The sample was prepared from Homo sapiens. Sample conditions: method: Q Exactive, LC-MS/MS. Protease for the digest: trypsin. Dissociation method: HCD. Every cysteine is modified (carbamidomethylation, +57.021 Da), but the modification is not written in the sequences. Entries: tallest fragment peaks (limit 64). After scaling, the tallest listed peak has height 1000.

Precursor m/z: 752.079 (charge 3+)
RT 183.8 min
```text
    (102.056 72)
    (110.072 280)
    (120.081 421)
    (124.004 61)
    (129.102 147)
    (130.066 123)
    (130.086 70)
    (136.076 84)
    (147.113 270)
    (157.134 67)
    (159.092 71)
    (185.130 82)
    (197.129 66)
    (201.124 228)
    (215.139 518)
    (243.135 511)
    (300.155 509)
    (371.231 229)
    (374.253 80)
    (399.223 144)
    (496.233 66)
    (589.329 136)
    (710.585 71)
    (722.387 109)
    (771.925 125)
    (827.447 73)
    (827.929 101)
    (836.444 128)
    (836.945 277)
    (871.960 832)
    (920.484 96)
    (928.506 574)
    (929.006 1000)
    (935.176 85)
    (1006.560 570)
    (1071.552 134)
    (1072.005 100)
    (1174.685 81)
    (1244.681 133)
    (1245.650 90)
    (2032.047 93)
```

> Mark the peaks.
[(102.056, "imm. E"), (110.072, "imm. H"), (129.102, "y1-H2O+"), (130.086, "y1-NH3+"), (136.076, "imm. Y"), (147.113, "y1+"), (157.134, "int LA-CO"), (185.130, "int LA"), (201.124, "y2-NH3+"), (215.139, "a2+"), (243.135, "b2+"), (300.155, "b3+"), (371.231, "a4+"), (374.253, "y3+"), (399.223, "b4+"), (722.387, "y12++"), (771.925, "y13++"), (827.447, "y14-H2O++"), (827.929, "y14-NH3++"), (836.444, "y14++"), (871.960, "y15++"), (928.506, "y16++"), (929.006, "y16++ M+1"), (1006.560, "y18++"), (1244.681, "y10+")]

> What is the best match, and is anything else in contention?
* LEGVLAEVAQHYQDTLIRAK (prob. 99%)

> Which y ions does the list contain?
y1, y3, y10, y12, y13, y14, y15, y16 and y18.

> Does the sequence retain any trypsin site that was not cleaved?
The number of missed sites is 1: after R18.

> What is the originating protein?
Ras GTPase-activating-like protein IQGAP1 (IQGAP1, P46940), residues 568 to 587.